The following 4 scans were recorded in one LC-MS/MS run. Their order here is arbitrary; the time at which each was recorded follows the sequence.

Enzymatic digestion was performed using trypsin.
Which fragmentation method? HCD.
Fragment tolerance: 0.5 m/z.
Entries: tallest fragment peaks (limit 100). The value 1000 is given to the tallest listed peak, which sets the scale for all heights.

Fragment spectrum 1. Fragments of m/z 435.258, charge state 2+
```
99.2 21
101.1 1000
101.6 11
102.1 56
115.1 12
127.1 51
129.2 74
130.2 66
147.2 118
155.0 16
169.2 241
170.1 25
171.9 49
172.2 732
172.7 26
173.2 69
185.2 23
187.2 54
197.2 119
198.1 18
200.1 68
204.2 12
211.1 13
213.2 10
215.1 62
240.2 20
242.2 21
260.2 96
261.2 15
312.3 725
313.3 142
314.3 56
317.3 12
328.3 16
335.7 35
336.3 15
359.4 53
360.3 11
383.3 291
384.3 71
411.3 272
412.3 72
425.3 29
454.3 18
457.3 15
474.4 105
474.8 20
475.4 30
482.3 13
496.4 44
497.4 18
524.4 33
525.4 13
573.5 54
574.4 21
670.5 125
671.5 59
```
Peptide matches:
1. GAAPVDVLK - 0.99
Identified fragments: 101.1 -> a2 | 147.2 -> y1 | 172.2 -> a3 | 200.1 -> b3 | 242.2 -> y2-H2O | 260.2 -> y2 | 359.4 -> y3 | 360.3 -> y3 isotope | 474.4 -> y4 | 573.5 -> y5 | 574.4 -> y5 isotope | 670.5 -> y6 | 671.5 -> y6 isotope
Elution time: 41.8 minutes

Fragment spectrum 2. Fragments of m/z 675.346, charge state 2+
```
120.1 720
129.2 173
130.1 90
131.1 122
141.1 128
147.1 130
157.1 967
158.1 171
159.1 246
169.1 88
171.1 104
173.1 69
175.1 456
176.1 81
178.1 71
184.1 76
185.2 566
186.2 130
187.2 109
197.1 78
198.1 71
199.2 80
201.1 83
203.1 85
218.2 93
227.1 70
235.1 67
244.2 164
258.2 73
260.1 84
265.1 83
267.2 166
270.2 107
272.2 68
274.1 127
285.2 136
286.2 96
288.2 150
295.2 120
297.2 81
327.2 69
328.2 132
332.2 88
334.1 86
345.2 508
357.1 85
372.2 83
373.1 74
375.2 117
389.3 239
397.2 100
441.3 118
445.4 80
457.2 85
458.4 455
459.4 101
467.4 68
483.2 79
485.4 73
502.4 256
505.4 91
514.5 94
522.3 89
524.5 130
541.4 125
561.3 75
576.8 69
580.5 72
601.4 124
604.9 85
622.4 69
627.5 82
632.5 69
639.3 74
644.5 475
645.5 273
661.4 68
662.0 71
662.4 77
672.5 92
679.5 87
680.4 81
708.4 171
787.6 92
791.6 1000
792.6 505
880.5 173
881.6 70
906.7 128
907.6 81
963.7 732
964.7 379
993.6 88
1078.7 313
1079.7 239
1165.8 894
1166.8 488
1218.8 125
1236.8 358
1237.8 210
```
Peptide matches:
1. LASDGDFWIGLR - 0.99
Identified fragments: 120.1 -> Imm-F | 157.1 -> a2 or y1-H2O | 159.1 -> Imm-W | 175.1 -> y1 | 185.2 -> b2 | 244.2 -> a3 | 270.2 -> y2-H2O | 272.2 -> b3 | 288.2 -> y2 | 327.2 -> y3-H2O | 328.2 -> y3-NH3 | 345.2 -> y3 | 441.3 -> y4-NH3 | 458.4 -> y4 | 459.4 -> y4 isotope | 541.4 -> b6-H2O | 627.5 -> y5-NH3 | 644.5 -> y5 | 791.6 -> y6 | 792.6 -> y6 isotope | 906.7 -> y7 | 907.6 -> y7 isotope | 963.7 -> y8 | 964.7 -> y8 isotope | 1078.7 -> y9 | 1079.7 -> y9 isotope | 1165.8 -> y10 | 1166.8 -> y10 isotope | 1236.8 -> y11 | 1237.8 -> y11 isotope
Elution time: 81.9 minutes

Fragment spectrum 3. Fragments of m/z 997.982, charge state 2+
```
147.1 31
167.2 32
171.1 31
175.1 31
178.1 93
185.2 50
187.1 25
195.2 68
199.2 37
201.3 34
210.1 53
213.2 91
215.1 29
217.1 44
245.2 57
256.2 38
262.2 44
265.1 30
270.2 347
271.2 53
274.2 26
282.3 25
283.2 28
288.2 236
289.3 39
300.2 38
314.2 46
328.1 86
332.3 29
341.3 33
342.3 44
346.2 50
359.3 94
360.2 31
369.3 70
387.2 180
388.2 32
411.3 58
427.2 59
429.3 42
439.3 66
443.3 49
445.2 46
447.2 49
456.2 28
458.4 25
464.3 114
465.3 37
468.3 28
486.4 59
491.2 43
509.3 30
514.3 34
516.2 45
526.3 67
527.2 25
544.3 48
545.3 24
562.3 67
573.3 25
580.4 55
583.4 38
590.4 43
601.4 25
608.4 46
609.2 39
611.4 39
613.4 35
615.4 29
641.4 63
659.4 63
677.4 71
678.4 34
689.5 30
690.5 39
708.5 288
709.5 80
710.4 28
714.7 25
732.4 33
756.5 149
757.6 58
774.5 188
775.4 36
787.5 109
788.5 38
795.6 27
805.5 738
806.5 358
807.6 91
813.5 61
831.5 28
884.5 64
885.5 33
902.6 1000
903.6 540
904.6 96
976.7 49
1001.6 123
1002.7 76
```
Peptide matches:
1. SSLVVDETYVPPPFSDDK - 0.99
Identified fragments: 175.1 -> b2 | 262.2 -> y2 | 270.2 -> b3-H2O | 288.2 -> b3 | 359.3 -> y3-H2O or a4 | 369.3 -> b4-H2O | 387.2 -> b4 | 388.2 -> b4 isotope | 458.4 -> a5 | 464.3 -> y4 | 465.3 -> y4 isotope | 468.3 -> b5-H2O | 486.4 -> b5 | 601.4 -> b6 | 611.4 -> y5 | 708.5 -> y6 | 709.5 -> y6 isotope | 787.5 -> y7-H2O | 805.5 -> y7 | 806.5 -> y7 isotope | 813.5 -> b8-H2O | 831.5 -> b8 | 884.5 -> y8-H2O | 902.6 -> y8 | 903.6 -> y8 isotope | 1001.6 -> y9 | 1002.7 -> y9 isotope
Elution time: 76.7 minutes

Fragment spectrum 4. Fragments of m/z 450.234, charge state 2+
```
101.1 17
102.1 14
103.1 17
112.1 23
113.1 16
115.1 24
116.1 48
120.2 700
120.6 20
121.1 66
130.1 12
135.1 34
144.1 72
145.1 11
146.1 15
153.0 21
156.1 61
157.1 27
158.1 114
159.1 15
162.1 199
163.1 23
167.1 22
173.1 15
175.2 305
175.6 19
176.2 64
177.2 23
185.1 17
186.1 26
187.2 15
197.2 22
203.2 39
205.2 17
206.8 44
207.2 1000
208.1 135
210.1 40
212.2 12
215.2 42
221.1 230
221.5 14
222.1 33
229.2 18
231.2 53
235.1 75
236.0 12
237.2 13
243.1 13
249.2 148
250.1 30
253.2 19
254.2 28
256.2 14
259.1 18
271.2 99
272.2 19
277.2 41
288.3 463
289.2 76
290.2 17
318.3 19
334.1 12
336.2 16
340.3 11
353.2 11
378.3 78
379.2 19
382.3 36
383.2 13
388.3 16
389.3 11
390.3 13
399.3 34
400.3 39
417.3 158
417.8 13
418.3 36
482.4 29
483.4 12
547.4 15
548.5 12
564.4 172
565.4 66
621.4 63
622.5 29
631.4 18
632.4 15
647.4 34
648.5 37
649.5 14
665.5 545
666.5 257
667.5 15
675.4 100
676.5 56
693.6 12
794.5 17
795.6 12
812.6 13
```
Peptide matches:
1. SFTFELR - 0.99
Identified fragments: 120.2 -> Imm-F | 158.1 -> y1-NH3 | 175.2 -> y1 | 207.2 -> a2 | 235.1 -> b2 | 271.2 -> y2-NH3 | 288.3 -> y2 | 399.3 -> y3-H2O | 400.3 -> y3-NH3 | 417.3 -> y3 | 564.4 -> y4 | 565.4 -> y4 isotope | 647.4 -> y5-H2O | 648.5 -> y5-NH3 | 649.5 -> y5-NH3 isotope | 665.5 -> y5 | 666.5 -> y5 isotope
Elution time: 65.7 minutes